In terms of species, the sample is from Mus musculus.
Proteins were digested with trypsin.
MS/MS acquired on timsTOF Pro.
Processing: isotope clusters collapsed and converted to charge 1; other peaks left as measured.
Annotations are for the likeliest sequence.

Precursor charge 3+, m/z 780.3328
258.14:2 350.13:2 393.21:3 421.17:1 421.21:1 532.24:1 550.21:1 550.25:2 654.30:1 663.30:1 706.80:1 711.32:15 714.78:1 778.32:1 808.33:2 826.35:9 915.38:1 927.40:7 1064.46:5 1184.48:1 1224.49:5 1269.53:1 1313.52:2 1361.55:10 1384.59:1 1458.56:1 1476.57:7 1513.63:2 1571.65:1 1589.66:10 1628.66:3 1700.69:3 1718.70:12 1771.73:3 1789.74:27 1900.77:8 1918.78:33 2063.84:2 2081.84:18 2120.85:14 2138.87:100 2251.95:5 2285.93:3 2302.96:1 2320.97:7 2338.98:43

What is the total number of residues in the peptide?
Number of residues: 20.

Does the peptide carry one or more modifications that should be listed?
Yes, as follows: carbamidomethylation on C11, deamidation on N14 and carbamidomethylation on C18.

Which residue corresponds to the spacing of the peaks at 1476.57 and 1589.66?
Observed difference: 113.09. Matching residue: leucine or isoleucine (L/I). Residue mass: 113.08.

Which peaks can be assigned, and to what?
y5: 654.30
y6 +G: 711.32
y7 +N(deam): 826.35
y8 +T: 927.40
y9 +H: 1064.46
y10 +C(cam): 1224.49
y11 +H: 1361.55
y12 +D: 1476.57
y13 +L: 1589.66
y14 +E: 1718.70
y15 +A: 1789.74
y16 +E: 1918.78
y17 +Y: 2081.84
y18 +G: 2138.87
y19 +I: 2251.95
b3 +SIG: 258.14
b4 +Y: 421.21
b5 +E: 550.25
b12 2+: 706.80
b13 +T: 1513.63
b14 +N(deam): 1628.66
y12-H2O: 1458.56
y13-H2O: 1571.65
y14-H2O: 1700.69
y15-H2O: 1771.73
y16-H2O: 1900.77
y17-H2O: 2063.84
y18-H2O: 2120.85
b5-H2O: 532.24
a4: 393.21
precursor: 2338.98
GYE internal: 350.13
GYEA internal: 421.17

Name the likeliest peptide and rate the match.
#1 SIGYEAELDHC(cam)HTN(deam)GGYC(cam)VR 0.99

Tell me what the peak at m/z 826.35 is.
Peak m/z 826.35 -> y7: the last 7 residues (NGGYCVR), charge 1+.

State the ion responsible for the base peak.
m/z 2138.87 represents y18, namely the last 18 residues (GYEAELDHCHTNGGYCVR), charge 1+.

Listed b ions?
b3, b4, b5, b12, b13 and b14.